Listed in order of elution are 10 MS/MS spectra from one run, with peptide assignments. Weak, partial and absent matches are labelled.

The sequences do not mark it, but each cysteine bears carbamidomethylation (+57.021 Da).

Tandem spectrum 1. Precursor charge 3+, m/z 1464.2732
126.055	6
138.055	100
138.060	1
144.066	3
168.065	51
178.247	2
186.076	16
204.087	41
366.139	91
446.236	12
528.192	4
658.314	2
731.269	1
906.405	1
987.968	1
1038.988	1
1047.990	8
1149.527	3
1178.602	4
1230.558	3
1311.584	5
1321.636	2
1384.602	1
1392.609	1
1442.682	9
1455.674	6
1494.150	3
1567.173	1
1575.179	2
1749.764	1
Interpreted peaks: none
Proposed sequence: none found

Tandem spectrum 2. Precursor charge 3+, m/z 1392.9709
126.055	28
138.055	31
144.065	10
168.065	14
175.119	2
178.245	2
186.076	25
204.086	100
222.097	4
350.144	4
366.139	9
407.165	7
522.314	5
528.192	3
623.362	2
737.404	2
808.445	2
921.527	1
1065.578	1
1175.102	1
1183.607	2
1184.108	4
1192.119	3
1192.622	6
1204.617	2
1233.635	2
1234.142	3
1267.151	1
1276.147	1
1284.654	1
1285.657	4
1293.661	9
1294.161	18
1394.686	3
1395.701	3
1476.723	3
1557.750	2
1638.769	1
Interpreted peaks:
- y1+ +R, 175.119
- y4+ +PHL, 522.314
- y5+ +T, 623.362
- y6+ +N, 737.404
- y7+ +A, 808.445
- y8+ +L, 921.527
- y10+ +GS, 1065.578
- b12+, 1204.617
- oxonium HexNAc fragment, 138.055
- oxonium HexNAc fragment, 144.065
- oxonium HexNAc-2H2O, 168.065
- oxonium HexNAc-H2O, 186.076
- oxonium HexNAc, 204.086
- oxonium HexHexNAc, 366.139
- oxonium Hex2HexNAc, 528.192
- Y0++, 1192.119
- Y1++, 1293.661
- Y0++ iso1, 1192.622
- Y1++ iso1, 1294.161
Proposed sequence: LGLSFNSISAVDNGSLANTPHLR with an N-glycan of about 1794 Da, composition not settled
Match confidence: probable
Close rivals: none

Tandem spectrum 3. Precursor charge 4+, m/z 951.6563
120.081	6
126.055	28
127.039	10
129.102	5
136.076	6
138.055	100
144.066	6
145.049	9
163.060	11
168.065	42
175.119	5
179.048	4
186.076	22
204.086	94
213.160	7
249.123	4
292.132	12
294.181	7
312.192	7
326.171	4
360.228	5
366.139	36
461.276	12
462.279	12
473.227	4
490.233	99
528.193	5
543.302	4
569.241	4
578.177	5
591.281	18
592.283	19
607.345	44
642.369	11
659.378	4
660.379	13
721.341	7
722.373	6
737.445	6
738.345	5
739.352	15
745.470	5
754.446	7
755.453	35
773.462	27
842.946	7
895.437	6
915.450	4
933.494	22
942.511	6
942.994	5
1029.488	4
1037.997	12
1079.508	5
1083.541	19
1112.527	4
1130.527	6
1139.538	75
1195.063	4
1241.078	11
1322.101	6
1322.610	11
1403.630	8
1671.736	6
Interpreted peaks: none
Proposed sequence: no confident match

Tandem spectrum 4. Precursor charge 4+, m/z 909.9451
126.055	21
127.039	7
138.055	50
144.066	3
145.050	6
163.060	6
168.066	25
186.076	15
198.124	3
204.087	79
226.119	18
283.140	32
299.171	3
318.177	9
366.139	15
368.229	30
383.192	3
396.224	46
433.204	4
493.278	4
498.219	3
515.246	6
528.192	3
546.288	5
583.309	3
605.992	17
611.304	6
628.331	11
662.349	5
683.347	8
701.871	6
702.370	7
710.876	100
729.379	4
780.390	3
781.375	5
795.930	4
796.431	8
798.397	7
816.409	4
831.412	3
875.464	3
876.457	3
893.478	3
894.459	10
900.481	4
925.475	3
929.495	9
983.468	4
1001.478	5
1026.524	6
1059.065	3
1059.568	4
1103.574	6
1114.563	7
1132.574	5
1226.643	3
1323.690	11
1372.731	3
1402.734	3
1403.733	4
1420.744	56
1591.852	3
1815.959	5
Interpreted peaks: none
Proposed sequence: unassigned

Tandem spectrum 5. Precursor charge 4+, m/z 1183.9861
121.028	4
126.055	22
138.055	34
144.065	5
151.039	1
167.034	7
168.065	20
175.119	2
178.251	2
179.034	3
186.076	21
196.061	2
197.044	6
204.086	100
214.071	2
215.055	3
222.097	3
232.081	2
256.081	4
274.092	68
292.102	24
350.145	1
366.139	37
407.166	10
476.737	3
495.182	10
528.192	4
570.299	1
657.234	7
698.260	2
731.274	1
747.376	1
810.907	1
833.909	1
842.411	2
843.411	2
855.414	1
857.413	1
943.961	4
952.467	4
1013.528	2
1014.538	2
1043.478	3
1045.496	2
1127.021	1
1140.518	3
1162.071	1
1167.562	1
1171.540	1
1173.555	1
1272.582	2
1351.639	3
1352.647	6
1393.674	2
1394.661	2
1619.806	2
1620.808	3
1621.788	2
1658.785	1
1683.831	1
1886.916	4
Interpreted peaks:
- y1+ +R, 175.119
- y6+, 857.413
- y8+ +GE, 1043.478
- y9+ +Q, 1171.540
- y10+ +T, 1272.582
- oxonium HexNAc fragment, 138.055
- oxonium HexNAc fragment, 144.065
- oxonium HexNAc-2H2O, 168.065
- oxonium HexNAc-H2O, 186.076
- oxonium HexNAc, 204.086
- oxonium NeuAc-H2O, 274.092
- oxonium NeuAc, 292.102
- oxonium HexHexNAc, 366.139
- oxonium Hex2HexNAc, 528.192
- oxonium HexHexNAcNeuAc, 657.234
- Y1++, 943.961
- Y2++, 1045.496
- Y0+, 1683.831
- Y1+, 1886.916
Proposed sequence: LANLTQGEDQYYLR plus an N-glycan near 3049 Da; its composition is open
Match confidence: probable
Close rivals: none

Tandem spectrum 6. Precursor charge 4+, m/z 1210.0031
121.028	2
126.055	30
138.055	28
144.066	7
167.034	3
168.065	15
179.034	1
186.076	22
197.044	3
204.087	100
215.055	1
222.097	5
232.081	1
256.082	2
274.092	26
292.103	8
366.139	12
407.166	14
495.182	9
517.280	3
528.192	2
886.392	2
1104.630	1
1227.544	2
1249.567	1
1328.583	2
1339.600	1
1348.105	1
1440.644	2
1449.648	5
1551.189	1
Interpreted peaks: none
Proposed sequence: none found

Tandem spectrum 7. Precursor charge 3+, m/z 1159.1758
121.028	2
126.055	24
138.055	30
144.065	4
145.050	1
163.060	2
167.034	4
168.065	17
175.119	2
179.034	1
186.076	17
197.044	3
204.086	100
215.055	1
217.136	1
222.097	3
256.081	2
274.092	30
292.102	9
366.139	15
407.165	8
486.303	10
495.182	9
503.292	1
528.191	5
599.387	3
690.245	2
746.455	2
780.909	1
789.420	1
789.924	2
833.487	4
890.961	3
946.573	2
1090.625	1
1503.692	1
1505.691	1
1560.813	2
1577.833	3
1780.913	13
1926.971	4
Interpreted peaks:
- y1+ +R, 175.119
- y4+ +PTL, 486.303
- y5+ +L, 599.387
- y6+ +F, 746.455
- y7+ +S, 833.487
- y8+ +L, 946.573
- y10+ +GS, 1090.625
- a2+, 217.136
- oxonium HexNAc fragment, 138.055
- oxonium HexNAc fragment, 144.065
- oxonium HexNAc-2H2O, 168.065
- oxonium HexNAc-H2O, 186.076
- oxonium HexNAc, 204.086
- oxonium NeuAc-H2O, 274.092
- oxonium NeuAc, 292.102
- oxonium HexHexNAc, 366.139
- oxonium Hex2HexNAc, 528.191
- Y0++, 789.420
- Y1++, 890.961
- Y0+, 1577.833
- Y1+, 1780.913
- Y1+Fuc+, 1926.971
- Y0++ iso1, 789.924
Proposed sequence: MIEN(+1897.68)GSLSFLPTLR
Match confidence: probable
Close rivals: none
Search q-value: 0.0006
Protein: Biglycan (BGN, P21810)

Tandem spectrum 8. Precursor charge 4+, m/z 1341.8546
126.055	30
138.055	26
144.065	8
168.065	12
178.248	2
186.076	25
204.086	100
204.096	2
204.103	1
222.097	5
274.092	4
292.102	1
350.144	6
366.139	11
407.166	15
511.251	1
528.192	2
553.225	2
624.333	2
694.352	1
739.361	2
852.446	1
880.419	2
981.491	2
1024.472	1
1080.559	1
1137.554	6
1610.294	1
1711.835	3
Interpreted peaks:
- y4+, 511.251
- y5+ +L, 624.333
- y6+ +D, 739.361
- y7+ +L, 852.446
- y8+ +E, 981.491
- y9+ +V, 1080.559
- b6+, 694.352
- b8+ +AD, 880.419
- b10+ +SG, 1024.472
- b11+ +I, 1137.554
- oxonium HexNAc fragment, 138.055
- oxonium HexNAc fragment, 144.065
- oxonium HexNAc-2H2O, 168.065
- oxonium HexNAc-H2O, 186.076
- oxonium HexNAc, 204.086
- oxonium HexHexNAc, 366.139
- oxonium Hex2HexNAc, 528.192
- Y0++, 1610.294
- Y1++, 1711.835
Proposed sequence: LSHNELADSGIPGNSFNVSSLVELDLSYNK with an N-glycan of about 2143 Da, composition not settled, taking the precursor as the M+2 isotope peak
Match confidence: probable
Close rivals: none

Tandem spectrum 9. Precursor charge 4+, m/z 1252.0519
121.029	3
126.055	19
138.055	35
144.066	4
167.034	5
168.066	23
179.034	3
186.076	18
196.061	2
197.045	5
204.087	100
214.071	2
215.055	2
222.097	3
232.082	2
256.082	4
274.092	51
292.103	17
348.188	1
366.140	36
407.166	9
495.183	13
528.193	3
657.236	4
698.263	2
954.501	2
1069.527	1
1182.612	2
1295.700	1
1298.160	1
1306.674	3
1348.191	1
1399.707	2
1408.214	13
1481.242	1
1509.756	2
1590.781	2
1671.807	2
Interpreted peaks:
- y3+ +NSK, 348.188
- y8+, 954.501
- y9+ +D, 1069.527
- y10+ +L, 1182.612
- y11+ +I, 1295.700
- oxonium HexNAc fragment, 138.055
- oxonium HexNAc fragment, 144.066
- oxonium HexNAc-2H2O, 168.066
- oxonium HexNAc-H2O, 186.076
- oxonium HexNAc, 204.087
- oxonium NeuAc-H2O, 274.092
- oxonium NeuAc, 292.103
- oxonium HexHexNAc, 366.140
- oxonium Hex2HexNAc, 528.193
- oxonium HexHexNAcNeuAc, 657.236
- Y0++, 1306.674
- Y1++, 1408.214
- Y1+Fuc++, 1481.242
- Y2++, 1509.756
- Y3++, 1590.781
- Y4++, 1671.807
Proposed sequence: AFEN(+2391.86)VTDLQWLILDHNLLENSK picked at isotope +1
Match confidence: probable
Close rivals: none
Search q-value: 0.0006
Protein: Lumican (LUM, P51884)

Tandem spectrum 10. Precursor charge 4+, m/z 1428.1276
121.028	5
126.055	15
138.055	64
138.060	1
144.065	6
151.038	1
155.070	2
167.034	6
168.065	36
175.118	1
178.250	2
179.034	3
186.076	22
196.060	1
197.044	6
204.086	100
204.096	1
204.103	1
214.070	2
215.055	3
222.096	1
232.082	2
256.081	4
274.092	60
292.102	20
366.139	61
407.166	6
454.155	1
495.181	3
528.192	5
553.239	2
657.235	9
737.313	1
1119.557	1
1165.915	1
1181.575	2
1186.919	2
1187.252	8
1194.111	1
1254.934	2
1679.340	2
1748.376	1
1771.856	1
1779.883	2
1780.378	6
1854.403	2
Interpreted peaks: none
Proposed sequence: none found

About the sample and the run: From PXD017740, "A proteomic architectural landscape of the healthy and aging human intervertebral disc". Source species: Homo sapiens. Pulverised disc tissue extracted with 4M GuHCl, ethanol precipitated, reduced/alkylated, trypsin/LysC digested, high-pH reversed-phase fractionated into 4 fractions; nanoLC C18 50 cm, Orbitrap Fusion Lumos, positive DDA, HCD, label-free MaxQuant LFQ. The sample: material: intervertebral disc; extract: 4M guanidine hydrochloride extract, tryptic peptides; fraction: high pH reversed-phase fraction 2. Digest: trypsin. The instrument was Orbitrap Fusion Lumos, and the fragmentation method was HCD.